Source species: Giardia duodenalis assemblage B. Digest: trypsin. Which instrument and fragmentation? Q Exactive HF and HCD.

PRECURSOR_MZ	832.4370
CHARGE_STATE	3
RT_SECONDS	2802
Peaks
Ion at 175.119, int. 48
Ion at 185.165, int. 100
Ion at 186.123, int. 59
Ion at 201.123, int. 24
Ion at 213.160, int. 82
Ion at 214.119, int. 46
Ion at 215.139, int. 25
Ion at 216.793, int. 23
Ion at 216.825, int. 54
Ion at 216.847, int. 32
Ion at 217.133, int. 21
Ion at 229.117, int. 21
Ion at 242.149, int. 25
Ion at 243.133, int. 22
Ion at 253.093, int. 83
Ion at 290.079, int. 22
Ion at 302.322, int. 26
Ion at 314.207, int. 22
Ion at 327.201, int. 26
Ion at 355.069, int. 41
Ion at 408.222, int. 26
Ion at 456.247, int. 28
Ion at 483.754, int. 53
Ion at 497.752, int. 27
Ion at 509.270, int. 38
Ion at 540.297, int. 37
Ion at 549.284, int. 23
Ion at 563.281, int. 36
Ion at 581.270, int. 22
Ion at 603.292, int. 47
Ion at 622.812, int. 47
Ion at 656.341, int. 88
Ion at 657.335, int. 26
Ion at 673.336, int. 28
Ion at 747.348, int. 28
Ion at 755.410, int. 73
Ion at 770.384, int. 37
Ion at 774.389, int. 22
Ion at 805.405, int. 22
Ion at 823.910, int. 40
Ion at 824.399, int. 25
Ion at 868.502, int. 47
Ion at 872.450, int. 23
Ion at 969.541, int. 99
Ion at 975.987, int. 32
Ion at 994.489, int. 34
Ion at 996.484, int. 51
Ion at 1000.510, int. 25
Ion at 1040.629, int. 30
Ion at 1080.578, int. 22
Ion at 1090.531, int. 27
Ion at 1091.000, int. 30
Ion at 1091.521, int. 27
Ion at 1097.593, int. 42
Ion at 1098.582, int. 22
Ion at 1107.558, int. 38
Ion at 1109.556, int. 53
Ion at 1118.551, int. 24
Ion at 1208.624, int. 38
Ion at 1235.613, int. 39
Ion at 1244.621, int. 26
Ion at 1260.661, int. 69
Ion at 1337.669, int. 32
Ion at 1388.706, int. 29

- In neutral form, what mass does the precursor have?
  Mass (neutral) 2494.289 Da, computed as (m/z − 1.00728) × 3.

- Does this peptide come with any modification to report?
  None to report.

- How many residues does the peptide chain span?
  Length: 21 residues.

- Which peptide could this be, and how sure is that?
  HDTLNKDGIIQYQTIVFTNFK
Confidence: almost certain, 99%

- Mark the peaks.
  b2	253.093
internal TIV	314.207
y3	408.222
b9^2+	497.752
y4	509.270
y9-H2O^2+	540.297
b5	581.270
y5	656.341
y6	755.410
b14-H2O^2+	805.405
b7	824.399
y7	868.502
y8	969.541
b9	994.489
y9-NH3	1080.578
b10-NH3	1090.531
y9	1097.593
b10	1107.558
y10	1260.661
y11	1388.706

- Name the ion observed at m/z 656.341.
  m/z 656.341 is due to y5, that is, the last 5 residues (FTNFK), charge 1+.